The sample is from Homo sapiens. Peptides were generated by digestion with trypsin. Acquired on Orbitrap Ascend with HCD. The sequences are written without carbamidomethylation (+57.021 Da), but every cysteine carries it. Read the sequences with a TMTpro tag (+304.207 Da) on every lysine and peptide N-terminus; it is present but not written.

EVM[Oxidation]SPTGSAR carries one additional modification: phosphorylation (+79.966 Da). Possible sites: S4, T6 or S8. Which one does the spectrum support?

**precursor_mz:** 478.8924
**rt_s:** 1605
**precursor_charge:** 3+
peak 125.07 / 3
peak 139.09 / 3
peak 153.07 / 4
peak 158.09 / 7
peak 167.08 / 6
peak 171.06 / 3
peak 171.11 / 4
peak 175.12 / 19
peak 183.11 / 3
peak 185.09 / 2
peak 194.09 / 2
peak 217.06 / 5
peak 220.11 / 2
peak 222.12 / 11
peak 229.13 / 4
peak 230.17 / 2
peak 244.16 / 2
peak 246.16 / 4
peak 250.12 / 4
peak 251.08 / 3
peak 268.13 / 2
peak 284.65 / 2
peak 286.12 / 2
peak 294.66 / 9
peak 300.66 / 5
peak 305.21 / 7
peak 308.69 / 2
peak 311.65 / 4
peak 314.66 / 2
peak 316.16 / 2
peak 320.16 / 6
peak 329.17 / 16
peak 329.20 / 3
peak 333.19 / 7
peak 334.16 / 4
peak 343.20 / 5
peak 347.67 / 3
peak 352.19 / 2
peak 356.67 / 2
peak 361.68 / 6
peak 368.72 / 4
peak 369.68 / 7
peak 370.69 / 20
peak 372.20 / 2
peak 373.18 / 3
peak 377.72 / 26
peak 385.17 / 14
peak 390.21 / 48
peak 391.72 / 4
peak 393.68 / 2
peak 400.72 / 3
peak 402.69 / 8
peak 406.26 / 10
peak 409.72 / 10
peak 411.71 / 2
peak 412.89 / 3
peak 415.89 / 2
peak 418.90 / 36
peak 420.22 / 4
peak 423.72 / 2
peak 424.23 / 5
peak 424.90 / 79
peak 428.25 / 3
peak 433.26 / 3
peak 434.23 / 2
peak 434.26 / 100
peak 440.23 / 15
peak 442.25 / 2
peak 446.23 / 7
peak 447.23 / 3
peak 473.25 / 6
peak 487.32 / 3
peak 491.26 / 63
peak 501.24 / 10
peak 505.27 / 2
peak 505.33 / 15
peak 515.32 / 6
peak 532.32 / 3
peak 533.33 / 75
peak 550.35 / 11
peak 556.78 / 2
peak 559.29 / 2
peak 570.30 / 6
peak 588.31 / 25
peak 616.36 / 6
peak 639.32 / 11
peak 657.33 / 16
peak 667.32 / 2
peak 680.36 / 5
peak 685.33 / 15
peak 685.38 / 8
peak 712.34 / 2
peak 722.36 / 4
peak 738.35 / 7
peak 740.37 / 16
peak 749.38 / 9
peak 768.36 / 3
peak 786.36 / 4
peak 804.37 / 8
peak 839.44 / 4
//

The modification must be on S4, not on T6, to fit y6++ at 294.66, y5 at 491.26 and y6 at 588.31. Judged by y4 at 390.21, y5 at 491.26 and y6 at 588.31, the fit is to S4 and not to S8. The site is S4: EVM[Oxidation]S[Phospho]PTGSAR.

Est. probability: 99%
Ion assignments: 158.09 -> y1-NH3, 175.12 -> y1, 229.13 -> y2-NH3, 246.16 -> y2, 294.66 -> y6++, 305.21 -> cleaved tag, 316.16 -> y3-NH3, 329.17 -> y7-H3PO4++, 333.19 -> y3, 372.20 -> y4-H2O, 373.18 -> y4-NH3, 390.21 -> y4, 402.69 -> y8-H3PO4++, 406.26 -> a1, 434.26 -> b1, 446.23 -> prec-H3PO4+++, 473.25 -> y5-H2O, 491.26 -> y5, 505.33 -> a2, 515.32 -> b2-H2O, 533.33 -> b2, 570.30 -> y6-H2O, 588.31 -> y6, 616.36 -> b3-CH4SO, 657.33 -> y7-H3PO4, 680.36 -> b3, 749.38 -> b4-H3PO4, 804.37 -> y8-H3PO4